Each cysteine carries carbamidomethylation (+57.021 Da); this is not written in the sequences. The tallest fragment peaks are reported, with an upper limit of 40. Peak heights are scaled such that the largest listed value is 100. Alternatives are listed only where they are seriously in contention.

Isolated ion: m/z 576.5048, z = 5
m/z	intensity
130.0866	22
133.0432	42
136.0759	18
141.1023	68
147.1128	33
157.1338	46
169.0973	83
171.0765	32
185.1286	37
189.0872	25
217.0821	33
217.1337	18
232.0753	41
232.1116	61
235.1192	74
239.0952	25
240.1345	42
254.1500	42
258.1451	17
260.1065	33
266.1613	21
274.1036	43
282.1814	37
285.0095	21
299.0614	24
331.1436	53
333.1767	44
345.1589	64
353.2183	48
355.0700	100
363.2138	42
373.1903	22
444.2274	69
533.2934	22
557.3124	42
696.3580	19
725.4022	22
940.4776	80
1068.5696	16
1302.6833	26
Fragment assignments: y1 +K 147.1128; y3 +GE 333.1767; y5 +TV 533.2934; y6 +Y 696.3580; y8 +PF 940.4776; y9 +K 1068.5696; y11 +PH 1302.6833; b2 +IA 185.1286; b3 +C 345.1589; b4 +V 444.2274; b5 +L 557.3124; b7 +PA 725.4022; y1-NH3 130.0866; y2-H2O 258.1451; a2 157.1338; int(TDG) 274.1036; int(LPA) 282.1814; int(ACV) 331.1436; int(PHK) 363.2138; int(CVL) 373.1903; Imm-C(cam) 133.0432; Imm-Y 136.0759
Proposed sequence: IACVLPALTDGIQSHPHKPFYTVGEK
ID confidence: 0.90
Modified residues: only the fixed ones | Precursor error: +1.0 ppm | Explained intensity: 51% | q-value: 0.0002 | Protein: Complement component C7 (C7, A0A9L0TLN0) | Organism: Equus caballus | Observed mass: 2877.488 Da | Stretches of unproven order: I1-A2, P6-A7, L8-H15, P16-H17, P19-F20, T22-V23, G24-E25

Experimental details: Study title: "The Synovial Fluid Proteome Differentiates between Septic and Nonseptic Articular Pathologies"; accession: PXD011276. The material is from Equus caballus. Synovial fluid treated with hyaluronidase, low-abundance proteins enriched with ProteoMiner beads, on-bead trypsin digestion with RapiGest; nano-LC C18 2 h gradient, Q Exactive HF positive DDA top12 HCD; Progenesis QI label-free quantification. Sample details: material: synovial fluid; health: healthy; collection: post mortem, abattoir; extract: ProteoMiner low-abundance protein enrichment, on-bead tryptic digest. Peptides were generated by digestion with trypsin.